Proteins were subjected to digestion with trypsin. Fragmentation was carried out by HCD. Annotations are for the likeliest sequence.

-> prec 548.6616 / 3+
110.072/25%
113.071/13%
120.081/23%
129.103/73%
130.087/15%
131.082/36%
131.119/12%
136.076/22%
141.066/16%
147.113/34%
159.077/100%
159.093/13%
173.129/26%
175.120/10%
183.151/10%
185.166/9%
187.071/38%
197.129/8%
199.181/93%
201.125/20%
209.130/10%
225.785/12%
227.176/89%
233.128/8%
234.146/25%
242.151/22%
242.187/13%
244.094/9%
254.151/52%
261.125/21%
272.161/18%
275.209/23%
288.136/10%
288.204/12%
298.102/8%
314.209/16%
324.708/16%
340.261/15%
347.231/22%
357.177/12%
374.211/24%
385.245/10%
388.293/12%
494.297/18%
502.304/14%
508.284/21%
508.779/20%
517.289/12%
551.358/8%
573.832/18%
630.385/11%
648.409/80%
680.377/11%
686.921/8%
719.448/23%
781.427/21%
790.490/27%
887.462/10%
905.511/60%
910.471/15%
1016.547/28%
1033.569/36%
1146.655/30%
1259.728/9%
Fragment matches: y1 = 147.113, y2 = 275.209, y3 = 388.293, y4 = 551.358, y5 = 648.409, y5++ = 324.708, y6 = 719.448, y7 = 790.490, y8 = 905.511, y9 = 1033.569, y9++ = 517.289, y10 = 1146.655, y10++ = 573.832, y12++ = 686.921, b2 = 159.077, b3 = 272.161, b4 = 385.245, y1-H2O = 129.103, y1-NH3 = 130.087, y9-NH3 = 1016.547, y9-H2O++ = 508.284, y9-NH3++ = 508.779, b2-H2O = 141.066, b3-H2O = 254.151, a2 = 131.082, int SI-CO = 173.129, int DA = 187.071, int IL-CO = 199.181, int SI = 201.125, int IL = 227.176, int PY-CO = 233.128, int LQ = 242.151, int LK = 242.187, int QD = 244.094, int PY = 261.125, int SIL = 314.209, int ILL = 340.261, int LQD = 357.177, int PYL = 374.211, int PYLK = 502.304, Imm-Y = 136.076
Suggested sequence: ASILLLQDAAPYLKK
Estimated confidence: 99%
Modifications: none | Share of listed intensity explained: 79% | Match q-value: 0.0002 | Residues the ladder does not order: A1-S2